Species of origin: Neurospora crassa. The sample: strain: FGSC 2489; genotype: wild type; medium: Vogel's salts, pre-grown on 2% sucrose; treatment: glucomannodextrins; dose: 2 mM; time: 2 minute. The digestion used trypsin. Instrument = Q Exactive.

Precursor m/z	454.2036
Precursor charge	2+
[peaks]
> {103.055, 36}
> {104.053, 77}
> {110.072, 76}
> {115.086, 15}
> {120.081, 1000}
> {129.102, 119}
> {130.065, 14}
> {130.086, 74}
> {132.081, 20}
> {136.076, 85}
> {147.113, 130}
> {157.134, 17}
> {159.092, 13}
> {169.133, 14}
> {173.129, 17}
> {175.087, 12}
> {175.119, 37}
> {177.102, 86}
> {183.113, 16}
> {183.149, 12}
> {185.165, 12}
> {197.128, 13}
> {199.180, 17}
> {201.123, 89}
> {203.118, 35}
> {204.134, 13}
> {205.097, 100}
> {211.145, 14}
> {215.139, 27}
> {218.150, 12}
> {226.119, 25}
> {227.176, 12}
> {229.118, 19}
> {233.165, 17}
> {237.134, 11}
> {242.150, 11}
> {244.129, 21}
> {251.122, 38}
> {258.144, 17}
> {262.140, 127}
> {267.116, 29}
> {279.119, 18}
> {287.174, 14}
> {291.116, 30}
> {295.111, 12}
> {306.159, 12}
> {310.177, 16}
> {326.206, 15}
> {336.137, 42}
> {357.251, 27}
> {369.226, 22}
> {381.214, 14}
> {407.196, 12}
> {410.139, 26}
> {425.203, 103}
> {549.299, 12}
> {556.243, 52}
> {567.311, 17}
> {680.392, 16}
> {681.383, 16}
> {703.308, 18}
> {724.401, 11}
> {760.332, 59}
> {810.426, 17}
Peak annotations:
| m/z | ion |
|---|---|
| 104.053 | immonium M |
| 120.081 | immonium F |
| 129.102 | y1-H2O |
| 130.086 | y1-NH3 |
| 136.076 | immonium Y |
| 147.113 | y1 |
| 177.102 | a2 |
| 205.097 | b2 |
| 244.129 | y2-H2O |
| 262.140 | y2 |
| 267.116 | MY-CO internal |
| 295.111 | MY internal |
| 336.137 | GFM internal |
| 407.196 | y3-H2O |
| 410.139 | MYD internal |
| 425.203 | y3 |
| 556.243 | y4 |
| 703.308 | y5 |
| 760.332 | y6 |
Best match: FGFMYDK (confidence 0.99)
Calculated mass: 906.3946 Da | Precursor mass error: -2.1 ppm | Share of listed intensity explained: 70% | Backbone bonds with an ion: 6 of 6 | From protein: S-(Hydroxymethyl)glutathione dehydrogenase (NCU00028, U9WGL1) | Measured neutral mass: 906.393 Da